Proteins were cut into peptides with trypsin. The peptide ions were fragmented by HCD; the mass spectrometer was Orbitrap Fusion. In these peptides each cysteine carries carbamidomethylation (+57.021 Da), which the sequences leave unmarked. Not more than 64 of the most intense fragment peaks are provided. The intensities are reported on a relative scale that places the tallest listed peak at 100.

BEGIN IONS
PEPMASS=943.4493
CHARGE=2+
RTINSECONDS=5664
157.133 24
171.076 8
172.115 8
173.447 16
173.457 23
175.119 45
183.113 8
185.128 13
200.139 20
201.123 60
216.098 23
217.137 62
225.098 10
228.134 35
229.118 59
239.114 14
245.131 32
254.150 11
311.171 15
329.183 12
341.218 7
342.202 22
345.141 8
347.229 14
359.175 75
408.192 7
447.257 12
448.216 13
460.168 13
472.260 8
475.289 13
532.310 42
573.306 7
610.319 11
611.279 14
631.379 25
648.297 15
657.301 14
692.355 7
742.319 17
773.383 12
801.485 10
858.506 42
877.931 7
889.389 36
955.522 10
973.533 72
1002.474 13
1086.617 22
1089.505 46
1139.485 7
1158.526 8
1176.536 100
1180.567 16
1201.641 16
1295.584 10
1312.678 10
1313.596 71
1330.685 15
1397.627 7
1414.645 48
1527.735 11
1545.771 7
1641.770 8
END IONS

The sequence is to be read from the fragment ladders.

The precursor is at m/z 943.4493, its charge is 2+, and its neutral mass is 1884.884 Da.

y series, reading in from the C-terminus, initial value water plus a proton (19.018):
y1 175.119: +156.101 = R
y ion 448.216: +273.097 = a gap that may be C(+57.02) + L/I, or S + W (this step gives no order)
y ion 611.279: +163.063 = Y
y ion 742.319: +131.040 = M
y ion 889.389: +147.070 = F
y ion 1002.474: +113.085 = L/I
y ion 1089.505: +87.031 = S
y ion 1176.536: +87.031 = S
y ion 1313.596: +137.060 = H
y ion 1414.645: +101.049 = T
y ion 1527.735: +113.090 = L/I
y ion 1641.770: +114.035 = N
Between the last y ion and the whole peptide (MH+): 244.12 = a gap that may be F + P, or L/I + M (this step gives no order)

b series | from N-terminus | start H+ (1.007):
b2 245.131: +244.124 = a gap that may be F + P, or L/I + M (this step gives no order)
b3 359.175: +114.044 = N
b4 472.260: +113.085 = L/I
b5 573.306: +101.046 = T

From these steps alone: [gap 244.124]NLTHSSLFMY[gap 273.097]R. L stands for leucine or isoleucine, which have the same mass.

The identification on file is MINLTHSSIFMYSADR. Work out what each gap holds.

244.124 Da is MI, whose residues add up to 244.125.
273.097 Da is SAD, whose residues add up to 273.096.
The peptide's calculated mass is 1884.886 Da.

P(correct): 0.99
Ion assignments:
y10	1176.536
b3	359.175
y11	1313.596
a2	217.137
internal SI	201.123
y12	1414.645
y9	1089.505
y1	175.119
y7	889.389
internal IN	228.134
b2	245.131
internal IN-CO	200.139
y6	742.319
y11-H2O++	648.297
internal NLT-H2O	311.171
y5	611.279
internal TH	239.114
y11++	657.301
y8	1002.474
y4	448.216
internal NLT	329.183
y13	1527.735
y11-H2O	1295.584
internal HS	225.098
internal SI-H2O	183.113
b4	472.260
y14	1641.770
y10-H2O	1158.526
y15++	877.931
b5	573.306
b6-H2O	692.355
internal INL	341.218
y12-NH3	1397.627
Likely also present: DLLSQEDIDGGLVGGASLK, charge 2, m/z 943.99; its peaks: b2 229.118, b3 342.202, y3 347.229, y5 475.289, y6 532.310, y7 631.379, y9 801.485, y10 858.506, y11 973.533, y12 1086.617, y13 1201.641, y14 1330.685, y16 1545.771